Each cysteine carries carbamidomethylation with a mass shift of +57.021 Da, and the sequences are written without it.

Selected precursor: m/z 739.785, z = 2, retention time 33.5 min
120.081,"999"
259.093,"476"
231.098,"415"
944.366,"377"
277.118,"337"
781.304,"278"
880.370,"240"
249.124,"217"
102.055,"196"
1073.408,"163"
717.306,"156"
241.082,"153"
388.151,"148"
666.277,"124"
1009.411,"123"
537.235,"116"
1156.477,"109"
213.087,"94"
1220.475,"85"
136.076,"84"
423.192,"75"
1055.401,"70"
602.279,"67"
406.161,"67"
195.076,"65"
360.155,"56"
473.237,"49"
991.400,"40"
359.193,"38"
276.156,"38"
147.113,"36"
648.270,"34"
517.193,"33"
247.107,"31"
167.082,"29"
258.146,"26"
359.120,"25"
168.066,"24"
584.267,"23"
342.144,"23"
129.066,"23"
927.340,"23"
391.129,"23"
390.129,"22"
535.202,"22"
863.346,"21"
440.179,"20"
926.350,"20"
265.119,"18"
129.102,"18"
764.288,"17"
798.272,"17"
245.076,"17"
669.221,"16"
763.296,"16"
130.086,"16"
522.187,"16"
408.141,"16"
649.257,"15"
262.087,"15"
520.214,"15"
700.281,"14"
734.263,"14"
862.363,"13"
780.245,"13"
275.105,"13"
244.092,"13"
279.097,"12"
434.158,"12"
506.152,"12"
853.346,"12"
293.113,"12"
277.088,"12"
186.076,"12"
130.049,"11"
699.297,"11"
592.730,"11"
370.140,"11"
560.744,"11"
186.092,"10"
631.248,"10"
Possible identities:
1. EEFEYDENM(+15.99)EK (prob. 0.99)
Theoretical neutral mass: 1477.5555 Da; Matched intensity: 89%; Measured neutral mass: 1477.555 Da
Peak labels:
147.113	y1
276.156	y2
423.192	y3
537.235	y4
666.277	y5
781.304	y6
944.366	y7
1073.408	y8
1220.475	y9
259.093	b2
406.161	b3
535.202	b4
129.102	y1-H2O
130.086	y1-NH3
258.146	y2-H2O
359.193	y3-CH4SO
473.237	y4-CH4SO
602.279	y5-CH4SO
648.270	y5-H2O
649.257	y5-NH3
717.306	y6-CH4SO
763.296	y6-H2O
880.370	y7-CH4SO
926.350	y7-H2O
927.340	y7-NH3
1009.411	y8-CH4SO
1055.401	y8-H2O
1156.477	y9-CH4SO
241.082	b2-H2O
388.151	b3-H2O
517.193	b4-H2O
102.055	a1
231.098	a2
244.092	internal-EN
245.076	internal-DE
249.124	internal-EF-CO
262.087	internal-NM(+15.99)
265.119	internal-EY-CO
275.105	internal-EY-H2O
277.118	internal-EF
279.097	internal-YD
293.113	internal-EY
359.120	internal-DEN
390.129	internal-EYD-H2O
391.129	internal-ENM(+15.99)
408.141	internal-EYD
440.179	internal-FEY
506.152	internal-DENM(+15.99)
522.187	internal-YDEN
120.081	immonium F
136.076	immonium Y

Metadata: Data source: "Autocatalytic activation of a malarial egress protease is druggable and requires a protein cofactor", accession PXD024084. Source species: Plasmodium falciparum 3D7. Conditions of this sample: material: schizonts (in human erythrocytes); extract: anti-HA immunoprecipitate, SDS-PAGE gel band; fraction: gel band F. The protein sample was treated with trypsin for digestion. Fragmentation: HCD; instrument: Orbitrap Fusion Lumos.